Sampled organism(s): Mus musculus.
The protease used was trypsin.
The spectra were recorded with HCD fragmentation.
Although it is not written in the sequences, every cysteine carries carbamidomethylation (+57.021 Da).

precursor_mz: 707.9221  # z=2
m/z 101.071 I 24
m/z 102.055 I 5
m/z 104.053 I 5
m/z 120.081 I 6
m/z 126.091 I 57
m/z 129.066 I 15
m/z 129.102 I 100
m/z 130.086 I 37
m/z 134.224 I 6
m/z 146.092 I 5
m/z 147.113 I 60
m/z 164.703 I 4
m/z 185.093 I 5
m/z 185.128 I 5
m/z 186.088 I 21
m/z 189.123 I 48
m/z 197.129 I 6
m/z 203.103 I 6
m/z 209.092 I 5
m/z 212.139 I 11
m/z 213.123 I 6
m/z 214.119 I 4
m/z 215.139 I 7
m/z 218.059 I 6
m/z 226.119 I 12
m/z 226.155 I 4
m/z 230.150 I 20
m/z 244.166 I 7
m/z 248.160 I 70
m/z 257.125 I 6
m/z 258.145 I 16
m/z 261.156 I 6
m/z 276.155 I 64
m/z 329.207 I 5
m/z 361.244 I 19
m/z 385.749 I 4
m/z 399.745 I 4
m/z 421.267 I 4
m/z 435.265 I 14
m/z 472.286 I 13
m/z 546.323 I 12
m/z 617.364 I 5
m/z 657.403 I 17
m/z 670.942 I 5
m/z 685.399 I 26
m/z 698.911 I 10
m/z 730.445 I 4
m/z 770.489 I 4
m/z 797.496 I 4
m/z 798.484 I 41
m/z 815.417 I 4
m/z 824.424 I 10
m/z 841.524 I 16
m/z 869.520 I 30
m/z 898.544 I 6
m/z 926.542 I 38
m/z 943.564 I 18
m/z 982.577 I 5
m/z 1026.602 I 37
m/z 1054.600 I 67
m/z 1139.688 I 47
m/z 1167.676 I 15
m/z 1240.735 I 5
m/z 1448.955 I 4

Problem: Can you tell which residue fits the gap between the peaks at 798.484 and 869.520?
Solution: The residue matching the gap of 71.036 is alanine (A), residue mass 71.037.

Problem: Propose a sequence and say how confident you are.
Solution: TTLRGGVLAGQLTK
Probability correct: 99%

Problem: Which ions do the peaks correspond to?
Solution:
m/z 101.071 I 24 immonium Q
m/z 102.055 I 5 ?
m/z 104.053 I 5 ?
m/z 120.081 I 6 ?
m/z 126.091 I 57 ?
m/z 129.066 I 15 internal-AG
m/z 129.102 I 100 y1-H2O+
m/z 130.086 I 37 y1-NH3+
m/z 134.224 I 6 ?
m/z 146.092 I 5 ?
m/z 147.113 I 60 y1+
m/z 164.703 I 4 ?
m/z 185.093 I 5 b2-H2O+
m/z 185.128 I 5 internal-LA
m/z 186.088 I 21 internal-GQ
m/z 189.123 I 48 ?
m/z 197.129 I 6 internal-TL-H2O
m/z 203.103 I 6 b2+
m/z 209.092 I 5 ?
m/z 212.139 I 11 ?
m/z 213.123 I 6 ?
m/z 214.119 I 4 internal-GGV
m/z 215.139 I 7 internal-TL
m/z 218.059 I 6 ?
m/z 226.119 I 12 ?
m/z 226.155 I 4 ?
m/z 230.150 I 20 y2-H2O+
m/z 244.166 I 7 ?
m/z 248.160 I 70 y2+
m/z 257.125 I 6 internal-AGQ
m/z 258.145 I 16 ?
m/z 261.156 I 6 ?
m/z 276.155 I 64 ?
m/z 329.207 I 5 ?
m/z 361.244 I 19 y3+
m/z 385.749 I 4 ?
m/z 399.745 I 4 b8++
m/z 421.267 I 4 ?
m/z 435.265 I 14 b9++
m/z 472.286 I 13 b4+
m/z 546.323 I 12 y5+
m/z 617.364 I 5 y6+
m/z 657.403 I 17 y13++
m/z 670.942 I 5 ?
m/z 685.399 I 26 b7+
m/z 698.911 I 10 precursor-H2O++
m/z 730.445 I 4 y7+
m/z 770.489 I 4 a8+
m/z 797.496 I 4 ?
m/z 798.484 I 41 b8+
m/z 815.417 I 4 ?
m/z 824.424 I 10 ?
m/z 841.524 I 16 a9+
m/z 869.520 I 30 b9+
m/z 898.544 I 6 a10+
m/z 926.542 I 38 b10+
m/z 943.564 I 18 y10+
m/z 982.577 I 5 ?
m/z 1026.602 I 37 a11+
m/z 1054.600 I 67 b11+
m/z 1139.688 I 47 a12+
m/z 1167.676 I 15 b12+
m/z 1240.735 I 5 ?
m/z 1448.955 I 4 ?

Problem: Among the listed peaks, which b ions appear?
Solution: b2, b4, b7, b8, b9, b10, b11 and b12.

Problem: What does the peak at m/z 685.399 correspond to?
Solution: What appears at m/z 685.399 is b7+, namely the first 7 residues (TTLRGGV), charge 1+.

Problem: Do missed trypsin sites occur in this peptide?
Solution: Cleavage was missed after R4, for a total of 1.

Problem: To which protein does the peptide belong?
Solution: Lysophosphatidic acid phosphatase type 6 (Acp6, Q8BP40), residues 106 to 119.